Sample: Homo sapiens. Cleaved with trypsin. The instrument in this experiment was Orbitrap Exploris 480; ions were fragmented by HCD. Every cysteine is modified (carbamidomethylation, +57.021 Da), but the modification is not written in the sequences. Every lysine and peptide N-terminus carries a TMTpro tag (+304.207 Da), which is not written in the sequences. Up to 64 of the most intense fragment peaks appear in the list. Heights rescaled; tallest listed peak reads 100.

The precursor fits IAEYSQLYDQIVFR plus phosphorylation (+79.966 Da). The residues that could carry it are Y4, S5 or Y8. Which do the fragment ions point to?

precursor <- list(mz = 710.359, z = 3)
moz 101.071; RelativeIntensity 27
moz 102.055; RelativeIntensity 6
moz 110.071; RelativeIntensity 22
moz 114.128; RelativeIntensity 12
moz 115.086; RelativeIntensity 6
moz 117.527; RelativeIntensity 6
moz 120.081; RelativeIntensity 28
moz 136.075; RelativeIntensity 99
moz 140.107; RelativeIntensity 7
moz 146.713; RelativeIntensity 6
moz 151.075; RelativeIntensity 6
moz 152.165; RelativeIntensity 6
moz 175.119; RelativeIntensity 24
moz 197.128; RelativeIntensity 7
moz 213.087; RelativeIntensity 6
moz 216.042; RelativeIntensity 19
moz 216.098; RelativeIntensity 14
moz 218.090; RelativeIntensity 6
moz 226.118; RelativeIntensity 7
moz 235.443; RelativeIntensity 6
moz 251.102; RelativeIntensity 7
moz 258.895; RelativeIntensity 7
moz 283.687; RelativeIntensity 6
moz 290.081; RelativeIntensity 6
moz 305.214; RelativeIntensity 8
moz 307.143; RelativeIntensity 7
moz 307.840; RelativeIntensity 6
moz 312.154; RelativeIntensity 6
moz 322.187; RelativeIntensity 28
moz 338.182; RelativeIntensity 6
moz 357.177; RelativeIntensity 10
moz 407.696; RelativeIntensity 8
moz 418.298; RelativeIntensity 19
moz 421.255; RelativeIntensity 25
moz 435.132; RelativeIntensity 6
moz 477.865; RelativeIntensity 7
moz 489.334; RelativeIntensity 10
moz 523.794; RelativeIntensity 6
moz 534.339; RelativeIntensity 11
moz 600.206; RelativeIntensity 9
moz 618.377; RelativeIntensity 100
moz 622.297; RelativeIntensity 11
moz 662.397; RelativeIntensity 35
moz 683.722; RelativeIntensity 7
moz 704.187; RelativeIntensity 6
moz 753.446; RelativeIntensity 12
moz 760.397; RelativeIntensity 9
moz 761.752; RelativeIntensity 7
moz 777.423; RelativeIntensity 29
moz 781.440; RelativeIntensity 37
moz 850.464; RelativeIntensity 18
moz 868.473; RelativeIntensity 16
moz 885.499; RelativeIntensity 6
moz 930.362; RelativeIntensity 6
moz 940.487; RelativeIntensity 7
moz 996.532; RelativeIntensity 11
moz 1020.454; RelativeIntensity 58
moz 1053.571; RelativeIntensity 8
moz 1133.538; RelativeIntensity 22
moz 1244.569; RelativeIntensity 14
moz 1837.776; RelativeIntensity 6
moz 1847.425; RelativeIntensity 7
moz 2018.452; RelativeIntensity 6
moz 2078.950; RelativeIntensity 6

Position of the modification: Y8. Written out: IAEYSQLY(ph)DQIVFR. Y8 fits b5 at 868.473, y7 at 1020.454 and y8 at 1133.538; the alternative, S5, fails to. Judged by b4 at 781.440, y7 at 1020.454 and y8 at 1133.538, the fit is to Y8 and not to Y4.

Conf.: high, 99%
Assignments: 101.071 is Imm-Q; 102.055 is Imm-E; 120.081 is Imm-F; 136.075 is Imm-Y; 175.119 is y1; 216.042 is Imm-Y(ph); 216.098 is SQ internal; 251.102 is YS internal; 305.214 is cleaved tag; 322.187 is y2; 357.177 is DQI internal; 418.298 is b1; 421.255 is y3; 489.334 is b2; 534.339 is y4; 600.206 is QLY(ph)D internal; 618.377 is b3; 622.297 is y9-H2O^2+; 662.397 is y5; 753.446 is a4; 760.397 is y6-NH3; 777.423 is y6; 781.440 is b4; 850.464 is b5-H2O; 868.473 is b5; 996.532 is b6; 1020.454 is y7; 1133.538 is y8; 1244.569 is y9-NH3